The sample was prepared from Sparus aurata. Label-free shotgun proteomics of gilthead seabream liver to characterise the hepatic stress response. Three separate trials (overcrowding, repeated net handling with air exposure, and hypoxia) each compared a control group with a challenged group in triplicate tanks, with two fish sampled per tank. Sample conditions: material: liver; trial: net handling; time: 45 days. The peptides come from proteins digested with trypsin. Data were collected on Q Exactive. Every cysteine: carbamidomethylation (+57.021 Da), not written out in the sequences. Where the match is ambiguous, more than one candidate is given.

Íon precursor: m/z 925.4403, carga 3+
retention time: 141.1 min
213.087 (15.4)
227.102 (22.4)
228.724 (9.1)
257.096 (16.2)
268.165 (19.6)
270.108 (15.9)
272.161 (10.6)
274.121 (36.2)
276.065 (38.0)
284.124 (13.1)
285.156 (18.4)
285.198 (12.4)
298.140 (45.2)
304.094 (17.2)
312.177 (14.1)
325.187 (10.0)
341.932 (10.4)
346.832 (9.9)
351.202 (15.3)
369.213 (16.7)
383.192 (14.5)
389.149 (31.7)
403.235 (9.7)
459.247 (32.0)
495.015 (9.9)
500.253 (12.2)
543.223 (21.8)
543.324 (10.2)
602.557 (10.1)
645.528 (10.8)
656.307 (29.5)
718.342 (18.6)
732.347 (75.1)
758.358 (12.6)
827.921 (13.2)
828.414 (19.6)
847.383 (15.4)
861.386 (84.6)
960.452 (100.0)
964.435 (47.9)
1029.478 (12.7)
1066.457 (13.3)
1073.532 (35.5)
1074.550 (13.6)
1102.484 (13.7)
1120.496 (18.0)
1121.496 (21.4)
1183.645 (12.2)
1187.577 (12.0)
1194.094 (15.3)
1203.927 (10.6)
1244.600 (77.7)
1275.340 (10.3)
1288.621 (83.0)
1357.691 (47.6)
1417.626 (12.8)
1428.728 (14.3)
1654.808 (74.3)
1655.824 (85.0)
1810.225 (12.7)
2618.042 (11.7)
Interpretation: ICDPGLTSFEPEALGNLVEGTDFHR (confidence 0.99)
PTMs: only the fixed ones; Monoisotopic mass: 2773.3017 Da; Explained intensity: 69%; Backbone bonds with an ion: 15 of 24; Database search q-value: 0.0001; Source protein: calcium/calmodulin-dependent protein kinase (camk2d1, A0A671Y6M3); Protein positions: 413-437; Taxon: Sparus aurata; Precursor neutral mass: 2773.299 Da
Labelled peaks: y2 312.177, y3 459.247, y6 732.347, y7 861.386, y8 960.452, y9 1073.532, y10 1187.577, y11 1244.600, y12 1357.691, y13 1428.728, y15 1654.808, y15 2+ 827.921, b2 274.121, b3 389.149, b5 543.223, b6 656.307, b10 1120.496, b13 1417.626, b10-H2O 1102.484, int(DP) 213.087, int(EP) 227.102, int(PGL) 268.165, int(DPG) 270.108, int(GLT) 272.161, int(CD) 276.065, int(LGN) 285.156, int(PEA) 298.140, int(PGLT) 369.213, int(DPGL) 383.192, b10 iso1 1121.496, y15 iso1 1655.824